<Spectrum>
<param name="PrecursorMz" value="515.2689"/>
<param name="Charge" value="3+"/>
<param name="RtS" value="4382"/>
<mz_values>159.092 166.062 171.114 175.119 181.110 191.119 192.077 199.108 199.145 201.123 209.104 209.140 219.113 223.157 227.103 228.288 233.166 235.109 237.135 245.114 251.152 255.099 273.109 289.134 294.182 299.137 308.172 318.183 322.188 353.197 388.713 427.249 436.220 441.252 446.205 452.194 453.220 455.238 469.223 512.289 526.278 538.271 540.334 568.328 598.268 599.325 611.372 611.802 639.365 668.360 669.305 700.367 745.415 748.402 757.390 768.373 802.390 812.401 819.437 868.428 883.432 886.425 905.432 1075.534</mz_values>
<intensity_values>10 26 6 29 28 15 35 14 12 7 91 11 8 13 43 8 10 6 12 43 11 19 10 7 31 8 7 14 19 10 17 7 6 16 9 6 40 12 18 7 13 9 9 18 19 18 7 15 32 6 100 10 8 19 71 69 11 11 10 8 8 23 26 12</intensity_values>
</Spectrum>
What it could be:
1. AHIFGLHVAEYMR	99%
Mods: none | Elemental formula: C71H106N20O17S | Theoretical neutral mass: 1542.7766 Da | Intensity explained: 52% | Cleavages seen: 10 of 12 | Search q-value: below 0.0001 | Organism: Bombyx mori | Order not fixed by the main ion series: A1-H2, Y11-M12
Explained peaks: 171.114 is internal GL, 175.119 is y1, 181.110 is a2, 209.104 is b2, 209.140 is internal HV-CO, 223.157 is internal HI-CO, 237.135 is internal HV, 251.152 is internal HI, 289.134 is y2-NH3, 308.172 is internal GLH, 318.183 is internal IFG, 322.188 is b3, 388.713 is b7++, 452.194 is y3-NH3, 453.220 is y7++, 455.238 is internal HIFG, 469.223 is y3, 526.278 is b5, 538.271 is y9++, 598.268 is y4, 611.372 is a6, 611.802 is y10++, 639.365 is b6, 669.305 is y5, 768.373 is y6, 905.432 is y7, 1075.534 is y9

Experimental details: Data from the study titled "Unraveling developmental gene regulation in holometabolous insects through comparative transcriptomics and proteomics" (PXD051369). Origin (species): Bombyx mori. Digestion protease: trypsin. Mass spectrometer: Orbitrap Exploris 480. Fragmentation method: HCD.